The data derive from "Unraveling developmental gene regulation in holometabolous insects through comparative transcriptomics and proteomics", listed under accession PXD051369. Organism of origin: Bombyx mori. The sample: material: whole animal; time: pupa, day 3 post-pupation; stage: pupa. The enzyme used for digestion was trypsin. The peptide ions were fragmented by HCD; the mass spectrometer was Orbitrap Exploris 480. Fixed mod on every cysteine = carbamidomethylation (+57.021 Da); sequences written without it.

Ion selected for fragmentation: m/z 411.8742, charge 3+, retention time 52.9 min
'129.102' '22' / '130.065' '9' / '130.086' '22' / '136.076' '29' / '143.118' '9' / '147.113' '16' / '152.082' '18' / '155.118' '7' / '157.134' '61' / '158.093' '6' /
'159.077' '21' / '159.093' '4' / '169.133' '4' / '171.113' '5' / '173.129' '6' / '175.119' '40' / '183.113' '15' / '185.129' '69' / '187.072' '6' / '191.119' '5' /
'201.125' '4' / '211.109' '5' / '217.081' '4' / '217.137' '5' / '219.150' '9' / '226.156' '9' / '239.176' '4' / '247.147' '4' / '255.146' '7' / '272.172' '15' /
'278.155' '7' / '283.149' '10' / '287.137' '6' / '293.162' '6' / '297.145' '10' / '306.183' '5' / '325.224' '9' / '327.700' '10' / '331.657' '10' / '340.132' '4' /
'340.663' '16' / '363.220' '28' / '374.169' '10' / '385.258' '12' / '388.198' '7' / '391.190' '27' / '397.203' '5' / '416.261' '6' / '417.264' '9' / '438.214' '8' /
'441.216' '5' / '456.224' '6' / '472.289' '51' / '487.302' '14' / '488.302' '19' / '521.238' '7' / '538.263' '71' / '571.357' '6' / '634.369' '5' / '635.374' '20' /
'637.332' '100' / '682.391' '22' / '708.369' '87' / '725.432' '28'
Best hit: (+42.01)-HLYHSLYMK
ID confidence: 0.45
Not ruled out: anything else (prob. 0.55)
Neutral mass: 1232.601 Da
Annotation: 129.102 y1-H2O, 130.086 y1-NH3, 136.076 immonium Y, 147.113 y1, 152.082 a1, 278.155 y2, 293.162 b2, 297.145 b4²⁺, 331.657 b5-H2O²⁺, 340.663 b5²⁺, 388.198 b6-H2O²⁺, 397.203 b6²⁺, 438.214 b3-H2O, 441.216 y3, 456.224 b3